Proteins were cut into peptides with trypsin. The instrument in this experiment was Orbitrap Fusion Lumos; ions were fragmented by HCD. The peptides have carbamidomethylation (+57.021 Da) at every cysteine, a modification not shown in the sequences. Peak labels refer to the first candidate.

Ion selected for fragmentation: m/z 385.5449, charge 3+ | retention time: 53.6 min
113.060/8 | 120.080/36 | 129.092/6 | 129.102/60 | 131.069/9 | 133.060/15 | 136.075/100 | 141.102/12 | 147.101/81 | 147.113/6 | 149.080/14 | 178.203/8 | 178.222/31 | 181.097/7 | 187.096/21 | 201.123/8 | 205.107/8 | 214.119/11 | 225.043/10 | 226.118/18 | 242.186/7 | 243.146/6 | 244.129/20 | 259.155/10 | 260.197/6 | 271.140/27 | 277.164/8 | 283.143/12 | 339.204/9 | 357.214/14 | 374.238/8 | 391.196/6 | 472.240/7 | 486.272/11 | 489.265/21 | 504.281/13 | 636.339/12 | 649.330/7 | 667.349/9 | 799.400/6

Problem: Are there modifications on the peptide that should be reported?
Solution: Modified: yes (a diglycine remnant of ubiquitin on K2).

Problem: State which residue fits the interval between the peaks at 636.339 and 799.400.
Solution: Subtraction gives 163.061, which matches the residue mass of tyrosine (Y) (163.063).

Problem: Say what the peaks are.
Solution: imm(F) = 120.08; y1 = 133.06; imm(Y) = 136.08; b2-NH3 = 339.20; y3-NH3 = 357.21; y3 = 374.24; b5++ = 391.20; y4-NH3 = 472.24; y4 = 489.27; FDKL internal = 504.28; y5 = 636.34; b4-NH3 = 649.33; y6 = 799.40

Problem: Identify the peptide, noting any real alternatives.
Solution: LK(gg)YFDKLN
Assignment confidence: 98%

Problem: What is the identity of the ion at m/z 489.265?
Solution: The ion at m/z 489.265 is y4, corresponding to the last 4 residues (DKLN), charge 1+.